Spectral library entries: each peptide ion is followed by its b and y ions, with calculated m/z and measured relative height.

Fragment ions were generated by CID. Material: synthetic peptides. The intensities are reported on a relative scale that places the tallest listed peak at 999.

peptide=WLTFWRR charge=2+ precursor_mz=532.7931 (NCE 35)
175.119 465 y1
300.171 320 b2
331.220 204 y2
332.688 131 y4++
383.211 548 y5++
401.218 297 b3
439.753 437 y6++
445.737 205 b6++
517.299 404 y3
548.287 28 b4
664.368 261 y4
734.366 121 b5
765.415 527 y5
878.500 37 y6
890.467 999 b6

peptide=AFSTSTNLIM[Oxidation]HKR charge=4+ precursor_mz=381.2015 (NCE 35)
147.429 4 y3+++
175.119 4 y1
196.441 1 y4+++
219.113 113 b2
271.830 11 y6+++
294.158 17 y4++
303.214 12 y2
306.145 9 b3
309.845 64 y7+++
343.527 64 y8+++
350.700 156 y5++
372.538 999 y9+++
406.220 23 y10+++
407.193 167 b4
407.242 167 y6++
435.231 608 y11+++
440.273 12 y3
449.896 8 b12+++
464.263 225 y7++
484.254 51 y12+++
494.225 15 b5
514.787 59 y8++
558.303 78 y9++
587.308 3 y4
595.272 24 b6
608.827 7 y10++
610.292 1 b11++
652.343 1 y11++
674.340 2 b12++
700.392 1 y5
709.315 17 b7
822.399 1 b8
927.519 1 y7
1115.599 1 y9

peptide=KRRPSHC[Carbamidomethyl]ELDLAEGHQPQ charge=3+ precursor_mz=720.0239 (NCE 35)
221.156 1 b3++
244.129 114 y2
255.127 1 y4++
285.203 4 b2
313.198 1 b5++
348.159 2 y6++
372.188 10 y3
440.220 4 y8++
441.304 6 b3
509.247 8 y4
526.264 22 b8++
538.357 6 b4
554.275 2 y10++
566.268 15 y5
582.806 21 b9++
625.389 4 b5
640.320 163 b10++
695.311 11 y6
696.862 21 b11++
698.812 80 y12++
732.380 12 b12++
762.448 2 b6
766.348 6 y7
767.341 5 y13++
796.902 78 b13++
825.412 35 b14++
859.384 9 y15++
879.432 46 y8
893.942 215 b15++
922.479 6 b7
937.434 18 y16++
957.971 999 b16++
994.459 11 y9
1006.498 62 b17++
1015.485 75 y17++
1051.521 3 b8
1107.543 7 y10
1164.605 12 b9
1236.585 1 y11
1279.632 14 b10
1463.754 1 b12
1592.796 1 b13

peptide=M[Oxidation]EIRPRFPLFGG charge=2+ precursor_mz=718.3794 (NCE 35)
277.085 4 b2
280.129 19 y3
390.169 24 b3
393.213 1 y4
397.221 6 y7++
400.216 14 b6++
473.750 9 b7++
490.266 31 y5
522.276 1 b8++
523.798 9 y9++
546.270 70 b4
578.818 13 b9++
580.340 999 y10++
637.334 34 y6
643.323 91 b5
644.862 24 y11++
652.353 22 b10++
680.863 22 b11++
793.436 2 y7
799.424 11 b6
890.488 141 y8
946.493 13 b7
1043.546 1 b8
1046.589 2 y9
1156.630 1 b9
1159.673 1 y10

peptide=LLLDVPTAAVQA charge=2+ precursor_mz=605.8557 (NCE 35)
218.114 67 y2
227.175 29 b2
317.182 88 y3
340.259 9 b3
388.219 54 y4
455.286 79 b4
459.256 35 y5
554.355 959 b5
560.304 30 y6
651.408 18 b6
657.357 999 y7
752.455 20 b7
756.425 45 y8
823.492 83 b8
871.452 36 y9
894.529 158 b9
984.536 12 y10
993.598 208 b10
1097.620 6 y11
1121.656 4 b11

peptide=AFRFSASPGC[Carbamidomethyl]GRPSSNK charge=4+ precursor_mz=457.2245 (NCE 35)
131.081 1 y2++
147.113 9 y1
188.111 3 b3++
218.114 3 y4++
219.113 7 b2
230.129 4 y6+++
249.137 3 y7+++
261.156 4 y2
266.640 5 y5++
302.480 6 y8+++
305.161 18 b5++
321.487 7 y9+++
340.679 44 b6++
344.690 8 y6++
348.188 10 y3
353.838 664 y10+++
373.201 23 y7++
375.214 149 b3
382.849 201 y11+++
384.195 285 b7++
406.528 21 y12+++
432.208 46 b12+++
432.722 43 b8++
435.220 53 y4
435.539 53 y13+++
453.217 1 y8++
461.233 2 b9++
464.559 5 b13+++
481.727 107 y9++
484.561 11 y14+++
522.282 24 b4
522.581 24 b15+++
530.254 999 y10++
532.273 23 y5
536.595 69 y15+++
560.595 17 b16+++
569.759 13 b11++
573.770 99 y11++
609.288 59 y12++
609.314 59 b5
647.809 4 b12++
652.804 8 y13++
680.352 64 b6
688.374 16 y6
696.336 11 b13++
726.338 39 y14++
745.395 3 y7
767.383 131 b7
783.368 2 b15++
804.389 2 y15++
840.389 1 b16++
921.458 1 b9
962.447 1 y9
1081.488 1 b10

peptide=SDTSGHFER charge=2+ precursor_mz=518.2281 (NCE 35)
175.119 84 y1
203.066 53 b2
293.117 1 b6++
294.648 59 y4++
304.114 122 b3
304.162 122 y2
323.159 58 y5++
366.651 132 b7++
366.675 132 y6++
391.146 8 b4
417.199 999 y7++
431.172 21 b8++
448.167 23 b5
451.230 202 y3
474.712 67 y8++
585.226 94 b6
588.289 155 y4
645.310 288 y5
732.295 290 b7
732.342 290 y6
833.390 120 y7
861.337 85 b8
948.417 4 y8

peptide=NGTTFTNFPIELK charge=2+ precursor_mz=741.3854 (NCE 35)
260.197 134 y2
273.119 79 b3
374.167 36 b4
389.239 149 y3
481.271 13 y8++
502.324 55 y4
521.235 73 b5
554.805 55 y9++
599.376 999 y5
605.329 127 y10++
622.283 84 b6
655.853 184 y11++
684.364 141 y12++
746.445 230 y6
860.488 441 y7
883.394 199 b8
961.535 884 y8
980.447 19 b9
1093.531 140 b10
1108.604 640 y9
1209.651 668 y10
1222.574 216 b11
1310.699 31 y11
1335.658 171 b12
1367.721 1 y12

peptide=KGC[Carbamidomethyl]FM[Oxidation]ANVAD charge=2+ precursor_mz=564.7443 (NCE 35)
186.124 6 b2
205.082 120 y2
304.150 24 y3
320.633 1 b5++
346.154 10 b3
356.151 13 b6++
413.173 35 b7++
418.193 31 y4
462.707 678 b8++
493.223 24 b4
498.225 999 b9++
636.266 13 y6
640.258 36 b5
711.295 46 b6
783.334 33 y7
825.338 89 b7
924.407 471 b8
943.365 3 y8
995.444 38 b9
1000.386 13 y9

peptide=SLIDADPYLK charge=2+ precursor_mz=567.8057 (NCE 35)
201.123 323 b2
260.197 13 y2
314.207 198 b3
318.174 1 y5++
411.206 16 y7++
423.260 11 y3
429.234 113 b4
467.748 887 y8++
500.271 109 b5
520.313 228 y4
524.290 26 y9++
615.298 123 b6
635.340 258 y5
706.377 292 y6
712.351 3 b7
821.404 998 y7
875.415 19 b8
934.488 999 y8
988.499 119 b9
1047.572 1 y9

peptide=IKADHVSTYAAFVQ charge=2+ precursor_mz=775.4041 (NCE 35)
242.186 2 b2
246.145 31 y2
313.223 1 b3
376.208 1 b7++
393.213 28 y3
426.732 1 b8++
428.250 8 b4
464.250 13 y4
508.264 2 b9++
535.287 17 y5
543.783 8 b10++
565.309 18 b5
579.301 23 b11++
619.296 10 y11++
652.835 271 b12++
664.378 65 b6
698.351 22 y6
702.370 999 b13++
751.410 23 b7
799.398 6 y7
852.457 28 b8
886.430 24 y8
985.499 5 y9
1015.521 54 b9
1086.558 73 b10
1122.558 17 y10
1157.595 104 b11
1237.585 3 y11
1304.663 130 b12
1308.622 16 y12
1403.732 113 b13

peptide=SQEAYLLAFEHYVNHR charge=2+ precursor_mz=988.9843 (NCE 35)
312.178 21 y2
345.140 56 b3
416.178 30 b4
426.221 119 y3
525.289 114 y4
551.265 40 y8++
579.241 80 b5
586.783 40 y9++
643.325 60 y10++
645.312 42 b11++
688.353 293 y5
692.325 165 b6
726.843 58 b12++
776.378 46 b13++
781.399 146 y12++
805.409 113 b7
816.918 361 y13++
825.411 688 y6
833.399 26 b14++
876.446 134 b8
881.439 128 y14++
945.468 87 y15++
954.454 483 y7
1023.515 57 b9
1101.522 910 y8
1152.557 70 b10
1172.560 999 y9
1285.644 744 y10
1289.616 188 b11
1398.728 323 y11
1452.679 140 b12
1551.748 217 b13
1561.791 153 y12
1632.828 39 y13
1665.791 139 b14
1761.871 38 y14
1802.850 233 b15

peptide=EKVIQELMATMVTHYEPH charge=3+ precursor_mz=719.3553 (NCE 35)
253.130 278 y2
258.145 36 b2
273.121 1 y4++
299.682 2 b5++
341.651 49 y5++
357.213 102 b3
364.203 32 b6++
382.172 35 y3
392.175 55 y6++
441.709 33 y7++
470.297 62 b4
486.265 13 b8++
507.229 60 y8++
521.784 12 b9++
545.235 128 y4
557.753 47 y9++
572.308 38 b10++
593.271 82 y10++
598.356 38 b5
658.792 142 y11++
682.294 209 y5
687.362 52 b12++
715.334 3 y12++
727.398 10 b6
737.886 11 b13++
779.855 303 y13++
783.342 239 y6
806.415 79 b14++
840.483 27 b7
843.884 451 y14++
882.410 141 y7
887.947 86 b15++
900.426 600 y15++
949.961 765 y16++
952.468 999 b16++
971.523 37 b8
1000.995 96 b17++
1013.451 53 y8
1042.560 39 b9
1114.499 52 y9
1143.608 30 b10
1185.536 34 y10
1274.648 17 b11
1316.576 20 y11
1373.717 16 b12
1429.660 8 y12
1474.764 12 b13
1558.703 2 y13

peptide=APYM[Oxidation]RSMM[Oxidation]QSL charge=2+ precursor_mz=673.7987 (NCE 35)
219.134 44 y2
318.152 2 b5++
332.160 39 b3
347.193 83 y3
361.668 6 b6++
427.188 23 b7++
479.196 65 b4
494.228 110 y4
500.706 96 b8++
508.222 16 y8++
564.735 999 b9++
589.754 241 y9++
608.251 875 b10++
625.268 44 y5
635.297 159 b5
638.280 415 y10++
712.300 44 y6
722.329 91 b6
853.370 166 b7
868.402 114 y7
1000.405 356 b8
1015.437 124 y8
1128.464 112 b9
1178.500 109 y9
1215.495 5 b10
1275.553 3 y10